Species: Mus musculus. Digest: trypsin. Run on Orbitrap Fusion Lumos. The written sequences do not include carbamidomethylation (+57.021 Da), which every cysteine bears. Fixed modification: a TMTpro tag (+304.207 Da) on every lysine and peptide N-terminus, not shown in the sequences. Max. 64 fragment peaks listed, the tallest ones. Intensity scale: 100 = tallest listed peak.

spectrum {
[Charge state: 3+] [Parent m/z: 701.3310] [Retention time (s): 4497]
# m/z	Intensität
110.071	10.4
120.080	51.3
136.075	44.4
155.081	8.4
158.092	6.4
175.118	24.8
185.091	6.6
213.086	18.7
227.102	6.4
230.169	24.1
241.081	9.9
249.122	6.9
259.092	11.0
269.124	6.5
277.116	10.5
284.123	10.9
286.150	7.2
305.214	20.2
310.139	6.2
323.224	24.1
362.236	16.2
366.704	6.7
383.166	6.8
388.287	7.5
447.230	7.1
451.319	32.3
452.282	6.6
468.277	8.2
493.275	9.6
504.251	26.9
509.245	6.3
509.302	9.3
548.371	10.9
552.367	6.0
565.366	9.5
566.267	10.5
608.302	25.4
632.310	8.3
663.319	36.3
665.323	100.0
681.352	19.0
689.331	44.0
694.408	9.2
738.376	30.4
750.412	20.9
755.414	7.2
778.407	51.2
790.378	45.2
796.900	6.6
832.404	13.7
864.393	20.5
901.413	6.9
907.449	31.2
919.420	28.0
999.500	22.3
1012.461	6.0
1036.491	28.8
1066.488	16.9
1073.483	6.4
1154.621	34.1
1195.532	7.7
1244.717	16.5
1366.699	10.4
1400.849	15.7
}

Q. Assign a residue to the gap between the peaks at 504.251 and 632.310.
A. Subtraction gives 128.059, which matches the residue mass of glutamine (Q) (128.059).

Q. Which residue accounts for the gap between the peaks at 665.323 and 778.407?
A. That is a gap of 113.084, so it matches leucine or isoleucine (L/I) (residue mass 113.084).

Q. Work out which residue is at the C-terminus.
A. The residue is arginine (R).

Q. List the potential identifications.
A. GMDGIEEFETGQGGSQR [99%]

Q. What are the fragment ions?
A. imm(F) = 120.08, y1-NH3 = 158.09, y1 = 175.12, internal EE-H2O = 241.08, internal EF-CO = 249.12, internal EE = 259.09, internal EF = 277.12, y2-NH3 = 286.15, cleaved tag = 305.21, b1 = 362.24, y4 = 447.23, b2 = 493.28, y5 = 504.25, b3 = 608.30, y6 = 632.31, b4 = 665.32, y7 = 689.33, a5 = 750.41, b5 = 778.41, y8 = 790.38, y9-H2O = 901.41, b6 = 907.45, y9 = 919.42, b7 = 1036.49, y10 = 1066.49, y11 = 1195.53

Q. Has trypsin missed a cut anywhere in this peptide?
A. It has none.

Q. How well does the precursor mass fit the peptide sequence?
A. Calculation gives m/z 701.3308, hence an error of +0.2 ppm.